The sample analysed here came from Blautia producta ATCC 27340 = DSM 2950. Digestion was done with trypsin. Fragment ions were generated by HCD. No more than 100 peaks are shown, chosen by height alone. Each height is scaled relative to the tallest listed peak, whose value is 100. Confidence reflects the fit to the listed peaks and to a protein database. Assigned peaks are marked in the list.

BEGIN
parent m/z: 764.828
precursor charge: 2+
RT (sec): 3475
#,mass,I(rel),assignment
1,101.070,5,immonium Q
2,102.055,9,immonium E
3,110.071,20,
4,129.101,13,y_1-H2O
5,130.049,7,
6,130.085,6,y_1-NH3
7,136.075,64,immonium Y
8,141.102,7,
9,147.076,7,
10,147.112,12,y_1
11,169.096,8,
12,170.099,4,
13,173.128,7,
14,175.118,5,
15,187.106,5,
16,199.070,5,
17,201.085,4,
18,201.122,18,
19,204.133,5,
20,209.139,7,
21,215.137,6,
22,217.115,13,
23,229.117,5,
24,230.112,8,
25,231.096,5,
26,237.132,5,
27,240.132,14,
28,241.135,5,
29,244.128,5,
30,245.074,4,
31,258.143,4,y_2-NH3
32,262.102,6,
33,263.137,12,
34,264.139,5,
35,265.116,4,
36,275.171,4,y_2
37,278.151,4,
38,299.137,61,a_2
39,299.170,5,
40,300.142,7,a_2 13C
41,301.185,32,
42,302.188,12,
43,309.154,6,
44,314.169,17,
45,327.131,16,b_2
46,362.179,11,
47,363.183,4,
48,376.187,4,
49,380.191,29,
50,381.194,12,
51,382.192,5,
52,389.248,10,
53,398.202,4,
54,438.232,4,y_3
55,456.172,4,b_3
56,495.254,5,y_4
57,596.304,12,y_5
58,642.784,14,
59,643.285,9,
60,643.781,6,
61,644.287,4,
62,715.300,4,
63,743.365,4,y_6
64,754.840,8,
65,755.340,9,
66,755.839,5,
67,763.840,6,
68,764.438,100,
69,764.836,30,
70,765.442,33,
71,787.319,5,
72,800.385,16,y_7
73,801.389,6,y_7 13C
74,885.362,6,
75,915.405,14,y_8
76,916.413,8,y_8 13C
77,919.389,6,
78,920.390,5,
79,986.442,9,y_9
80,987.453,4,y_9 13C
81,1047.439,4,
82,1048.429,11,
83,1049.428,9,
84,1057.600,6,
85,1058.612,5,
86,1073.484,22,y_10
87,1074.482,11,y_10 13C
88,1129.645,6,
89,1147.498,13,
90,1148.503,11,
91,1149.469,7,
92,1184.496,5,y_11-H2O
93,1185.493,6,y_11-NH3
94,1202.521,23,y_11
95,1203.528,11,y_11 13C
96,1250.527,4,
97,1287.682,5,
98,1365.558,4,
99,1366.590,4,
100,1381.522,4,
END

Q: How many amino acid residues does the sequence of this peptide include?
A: Residue count: 13.

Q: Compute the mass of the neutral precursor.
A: 1527.641 Da, from (m/z − 1.00728) × 2.

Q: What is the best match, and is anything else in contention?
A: YYESADGFTGYQK, fairly high

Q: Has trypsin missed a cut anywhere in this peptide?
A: No missed cleavages.

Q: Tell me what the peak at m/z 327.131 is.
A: m/z 327.131 corresponds to b_2, i.e. the first 2 residues (YY), charge 1+.

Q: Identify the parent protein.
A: L,D-transpeptidase family protein (GXM18_26150, A0ABX6JH24), residues 105 to 117.

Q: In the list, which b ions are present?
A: b2 and b3.